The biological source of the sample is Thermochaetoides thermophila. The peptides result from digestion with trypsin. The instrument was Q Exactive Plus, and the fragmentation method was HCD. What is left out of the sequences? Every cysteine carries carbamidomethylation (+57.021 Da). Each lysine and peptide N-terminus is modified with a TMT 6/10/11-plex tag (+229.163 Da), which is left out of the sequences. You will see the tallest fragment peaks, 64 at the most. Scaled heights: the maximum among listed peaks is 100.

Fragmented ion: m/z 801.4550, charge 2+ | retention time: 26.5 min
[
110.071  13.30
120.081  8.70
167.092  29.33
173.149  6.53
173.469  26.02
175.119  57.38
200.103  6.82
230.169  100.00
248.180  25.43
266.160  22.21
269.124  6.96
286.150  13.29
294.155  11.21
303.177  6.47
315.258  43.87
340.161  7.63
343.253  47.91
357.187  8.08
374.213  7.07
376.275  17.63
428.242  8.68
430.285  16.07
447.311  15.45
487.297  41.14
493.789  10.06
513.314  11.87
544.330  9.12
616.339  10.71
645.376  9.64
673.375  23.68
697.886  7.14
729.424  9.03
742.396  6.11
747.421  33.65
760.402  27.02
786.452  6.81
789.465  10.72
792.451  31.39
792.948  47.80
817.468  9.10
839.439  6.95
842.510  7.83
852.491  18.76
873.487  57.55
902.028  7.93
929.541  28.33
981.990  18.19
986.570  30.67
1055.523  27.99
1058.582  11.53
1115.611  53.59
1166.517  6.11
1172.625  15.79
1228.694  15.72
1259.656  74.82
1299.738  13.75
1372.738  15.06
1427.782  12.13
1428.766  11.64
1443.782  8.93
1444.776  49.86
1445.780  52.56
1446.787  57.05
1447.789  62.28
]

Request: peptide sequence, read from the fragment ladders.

Precursor record: m/z 801.4550 | charge 2+ | neutral mass 1600.895 Da.

y ladder from the C-terminus, baseline water + proton = 19.018:
y1 175.119: +156.101 = R
y2 303.177: +128.058 = Q
y3 374.213: +71.036 = A
y4 487.297: +113.084 = L/I
y5 616.339: +129.042 = E
y6 729.424: +113.085 = L/I
y7 842.510: +113.086 = L/I
y8 929.541: +87.031 = S
y9 1058.582: +129.041 = E
y10 1172.625: +114.043 = N
y11 1259.656: +87.031 = S
From the last y ion to the intact peptide (MH+): 342.25 = L/I with the terminal +229.16

b series, read from the N-terminus, starting from a proton (1.007):
b1 343.253: +342.246 = L/I with the terminal +229.16
b2 430.285: +87.032 = S
b3 544.330: +114.045 = N
b4 673.375: +129.045 = E
b5 760.402: +87.027 = S
b6 873.487: +113.085 = L/I
b7 986.570: +113.083 = L/I
b8 1115.611: +129.041 = E
b9 1228.694: +113.083 = L/I
b10 1299.738: +71.044 = A
b11 1427.782: +128.044 = Q
Subtract the last b ion from the whole peptide (MH+, less water): 156.11 = R

Answer: the peptide is ISNESLIELAQR, with calculated mass 1600.899 Da. The ladders do not distinguish L from I.

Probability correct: 0.99
Explained peaks: cleaved tag = 230.169, y11 = 1259.656, b6 = 873.487, y1 = 175.119, b8 = 1115.611, b1 = 343.253, precursor-NH3^2 = 792.948, a1 = 315.258, y4 = 487.297, precursor-H2O^2 = 792.451, b7 = 986.570, y8 = 929.541, b5 = 760.402, b4 = 673.375, b2 = 430.285, y10 = 1172.625, b9 = 1228.694, b10 = 1299.738, y2-NH3 = 286.150, b11 = 1427.782, y9 = 1058.582, y5 = 616.339, a4 = 645.376, b3 = 544.330, y6 = 729.424, y3-NH3 = 357.187, y7 = 842.510, y3 = 374.213, int(AQ) = 200.103, y2 = 303.177, b5-H2O = 742.396